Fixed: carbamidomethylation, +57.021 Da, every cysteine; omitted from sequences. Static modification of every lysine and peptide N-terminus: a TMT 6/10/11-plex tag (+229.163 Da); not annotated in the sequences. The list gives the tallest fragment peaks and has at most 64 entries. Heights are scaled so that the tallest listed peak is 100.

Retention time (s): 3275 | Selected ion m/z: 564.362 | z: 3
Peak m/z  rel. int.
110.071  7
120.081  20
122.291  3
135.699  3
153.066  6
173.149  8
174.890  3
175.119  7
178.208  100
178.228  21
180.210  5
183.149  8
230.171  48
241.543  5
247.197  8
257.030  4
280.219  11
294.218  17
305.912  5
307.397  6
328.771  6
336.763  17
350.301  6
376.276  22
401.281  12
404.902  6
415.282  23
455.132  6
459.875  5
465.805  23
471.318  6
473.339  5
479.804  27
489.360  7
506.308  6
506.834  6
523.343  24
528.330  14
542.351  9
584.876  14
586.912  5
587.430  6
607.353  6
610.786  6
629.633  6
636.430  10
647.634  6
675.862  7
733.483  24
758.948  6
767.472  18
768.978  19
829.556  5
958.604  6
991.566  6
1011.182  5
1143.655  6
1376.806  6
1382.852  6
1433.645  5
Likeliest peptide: KIEEPLFK
Confidence in the match: 99%
Intensity explained: 38%
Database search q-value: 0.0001
From protein: Serine/threonine-protein phosphatase 2A 56 kDa regulatory subunit alpha isoform (Ppp2r5a, Q6PD03)
Neutral mass: 1690.064 Da
Residues the ladder does not order: none
What each peak is:
120.081,immonium F
230.171,cleaved tag
294.218,b1++
376.276,y1
415.282,b3++
479.804,b4++
523.343,y2
528.330,b5++
584.876,b6++
587.430,b1
636.430,y3
733.483,y4
829.556,b3
958.604,b4
991.566,y6

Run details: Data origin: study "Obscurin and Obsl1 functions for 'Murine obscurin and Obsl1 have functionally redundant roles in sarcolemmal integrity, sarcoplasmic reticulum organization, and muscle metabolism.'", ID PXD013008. The origin of the sample is Mus musculus. The sample: run type: fraction series; material: tibialis anterior muscle. The proteins underwent trypsin digestion. Setup: LTQ Orbitrap Elite, HCD.